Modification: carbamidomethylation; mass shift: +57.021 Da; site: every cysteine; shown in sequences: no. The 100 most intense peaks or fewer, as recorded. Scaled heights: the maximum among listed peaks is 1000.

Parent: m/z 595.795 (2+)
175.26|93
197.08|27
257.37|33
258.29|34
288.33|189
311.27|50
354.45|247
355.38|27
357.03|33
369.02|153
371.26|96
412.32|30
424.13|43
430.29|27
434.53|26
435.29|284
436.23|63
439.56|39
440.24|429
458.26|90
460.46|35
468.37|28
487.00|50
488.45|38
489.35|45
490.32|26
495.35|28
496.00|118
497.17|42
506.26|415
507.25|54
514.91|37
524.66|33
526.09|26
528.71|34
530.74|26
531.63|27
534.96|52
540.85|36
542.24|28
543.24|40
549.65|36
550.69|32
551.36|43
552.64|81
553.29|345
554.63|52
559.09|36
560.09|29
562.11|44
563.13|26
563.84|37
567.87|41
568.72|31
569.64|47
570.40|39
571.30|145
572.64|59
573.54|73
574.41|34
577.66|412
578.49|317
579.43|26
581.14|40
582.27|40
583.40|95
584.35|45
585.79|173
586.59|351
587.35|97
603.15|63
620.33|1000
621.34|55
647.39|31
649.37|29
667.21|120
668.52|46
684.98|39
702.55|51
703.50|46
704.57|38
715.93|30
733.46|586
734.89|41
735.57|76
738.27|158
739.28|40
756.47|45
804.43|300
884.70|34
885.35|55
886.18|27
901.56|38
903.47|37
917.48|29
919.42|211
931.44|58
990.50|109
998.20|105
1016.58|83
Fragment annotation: y1 +R 175.26, y2 +I 288.33, y3 +M[Oxidation] 435.29, y4 +A 506.26, y5 +N 620.33, y6 +L 733.46, y7 +A 804.43, y8 +D 919.42, y9 +A 990.50, y9²⁺ 496.00, b5 458.26, b6 +L 571.30, b8 +NA 756.47, b9 +M[Oxidation] 903.47, b10 +I 1016.58, y8-H2O 901.56, b4-H2O 369.02, b5-H2O 440.24, b6-H2O 553.29, b8-H2O 738.27, b9-H2O 885.35, parent-H2O²⁺ 586.59, y3 isotope 436.23, y4 isotope 507.25, y5 isotope 621.34, b9-H2O isotope 886.18
Top hit: Q[Deamidated]AADALNAM[Oxidation]IR [99%]
Chemical formula: C48H83N15O18S
Intensity explained: 56%
Backbone bonds with an ion: 9 of 10
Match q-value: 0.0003

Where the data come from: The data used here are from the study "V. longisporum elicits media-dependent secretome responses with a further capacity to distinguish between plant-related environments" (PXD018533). The biological material was derived from Verticillium longisporum. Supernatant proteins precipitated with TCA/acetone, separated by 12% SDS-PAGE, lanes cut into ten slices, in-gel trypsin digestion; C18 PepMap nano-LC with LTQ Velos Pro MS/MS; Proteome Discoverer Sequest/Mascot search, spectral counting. Recorded for this sample: strain: Vl43; material: culture supernatant (exoproteome); medium: simulated xylem medium; time: 4 days in test medium after 4 days pre-culture. Enzymatic digestion was performed using trypsin. Acquired on LTQ Orbitrap Velos with CID. The fragment scans are low resolution (about ±0.5 m/z).